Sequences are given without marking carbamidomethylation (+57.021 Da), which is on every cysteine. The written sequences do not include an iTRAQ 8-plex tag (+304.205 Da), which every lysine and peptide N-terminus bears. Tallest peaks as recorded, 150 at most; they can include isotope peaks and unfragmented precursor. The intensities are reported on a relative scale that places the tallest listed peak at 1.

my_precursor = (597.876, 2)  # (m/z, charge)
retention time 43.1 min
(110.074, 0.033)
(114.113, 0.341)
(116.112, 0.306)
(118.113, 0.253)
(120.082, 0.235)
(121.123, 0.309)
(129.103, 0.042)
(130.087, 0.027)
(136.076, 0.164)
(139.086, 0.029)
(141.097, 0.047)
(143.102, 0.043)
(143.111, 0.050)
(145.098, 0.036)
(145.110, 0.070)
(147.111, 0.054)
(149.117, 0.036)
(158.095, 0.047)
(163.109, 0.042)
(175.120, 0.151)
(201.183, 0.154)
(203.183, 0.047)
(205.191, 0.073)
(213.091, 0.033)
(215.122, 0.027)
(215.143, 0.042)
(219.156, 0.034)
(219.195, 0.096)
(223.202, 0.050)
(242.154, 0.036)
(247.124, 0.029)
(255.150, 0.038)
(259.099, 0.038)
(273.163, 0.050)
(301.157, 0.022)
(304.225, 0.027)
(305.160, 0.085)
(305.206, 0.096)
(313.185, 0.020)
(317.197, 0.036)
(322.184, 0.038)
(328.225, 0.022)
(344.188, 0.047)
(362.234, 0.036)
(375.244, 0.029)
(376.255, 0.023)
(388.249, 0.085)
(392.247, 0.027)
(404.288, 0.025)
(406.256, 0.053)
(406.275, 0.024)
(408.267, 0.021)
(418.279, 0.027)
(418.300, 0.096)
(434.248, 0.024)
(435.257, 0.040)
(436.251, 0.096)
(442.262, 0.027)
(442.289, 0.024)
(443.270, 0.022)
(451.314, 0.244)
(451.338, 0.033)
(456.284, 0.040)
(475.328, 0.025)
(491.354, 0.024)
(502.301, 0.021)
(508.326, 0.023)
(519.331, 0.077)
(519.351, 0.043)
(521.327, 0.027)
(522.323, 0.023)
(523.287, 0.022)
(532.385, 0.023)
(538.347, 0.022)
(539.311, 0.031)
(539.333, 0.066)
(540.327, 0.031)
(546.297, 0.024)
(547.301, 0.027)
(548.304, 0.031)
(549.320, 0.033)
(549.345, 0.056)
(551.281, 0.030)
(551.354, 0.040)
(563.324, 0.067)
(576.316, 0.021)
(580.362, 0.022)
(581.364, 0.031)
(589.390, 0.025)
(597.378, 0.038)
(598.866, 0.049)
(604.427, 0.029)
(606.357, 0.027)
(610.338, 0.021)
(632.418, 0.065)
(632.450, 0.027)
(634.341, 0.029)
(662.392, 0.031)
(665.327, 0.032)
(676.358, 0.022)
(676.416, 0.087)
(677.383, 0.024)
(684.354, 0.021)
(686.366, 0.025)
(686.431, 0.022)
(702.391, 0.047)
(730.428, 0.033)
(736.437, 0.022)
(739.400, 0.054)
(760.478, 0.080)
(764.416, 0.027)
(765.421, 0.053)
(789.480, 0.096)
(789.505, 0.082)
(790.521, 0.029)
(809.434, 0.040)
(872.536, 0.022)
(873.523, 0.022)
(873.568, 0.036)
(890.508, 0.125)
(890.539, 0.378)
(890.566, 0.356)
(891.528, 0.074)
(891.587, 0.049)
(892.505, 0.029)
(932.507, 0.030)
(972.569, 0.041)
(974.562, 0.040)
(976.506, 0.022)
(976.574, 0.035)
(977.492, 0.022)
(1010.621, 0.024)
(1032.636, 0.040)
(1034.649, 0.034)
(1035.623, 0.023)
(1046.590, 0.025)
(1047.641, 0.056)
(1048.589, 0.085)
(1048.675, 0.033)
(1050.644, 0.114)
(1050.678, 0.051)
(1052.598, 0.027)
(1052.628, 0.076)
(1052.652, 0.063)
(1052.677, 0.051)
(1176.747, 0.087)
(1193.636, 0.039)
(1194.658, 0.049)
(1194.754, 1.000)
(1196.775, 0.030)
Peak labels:
| m/z | ion |
|---|---|
| 114.113 | tag reporter |
| 116.112 | tag reporter |
| 118.113 | tag reporter |
| 121.123 | tag reporter |
| 158.095 | y1-NH3 |
| 175.120 | y1 |
| 305.160 | y2-NH3 |
| 322.184 | y2 |
| 406.256 | b1 |
| 491.354 | a2 |
| 519.351 | b2 |
| 546.297 | y4-NH3 |
| 563.324 | y4 |
| 604.427 | a3 |
| 632.418 | b3 |
| 676.416 | y5 |
| 760.478 | b4 |
| 789.505 | y6 |
| 873.568 | b5 |
Peptide call: TLIQLFR
Estimated confidence: probable
Close rivals: none close
Mods: only the fixed ones
Share of listed intensity explained: 22%
Bonds covered: 6 of 6
Species: Felis catus
Order not fixed by the main ion series: none

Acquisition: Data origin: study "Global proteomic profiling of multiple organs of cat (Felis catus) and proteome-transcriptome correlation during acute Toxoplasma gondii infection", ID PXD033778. The analysed material came from Felis catus. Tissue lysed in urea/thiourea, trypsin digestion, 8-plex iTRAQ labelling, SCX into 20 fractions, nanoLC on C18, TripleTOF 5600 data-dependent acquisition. The sample: time: 7 days post-infection. Digest: trypsin. Measurements were performed with TripleTOF 5600 as the instrument.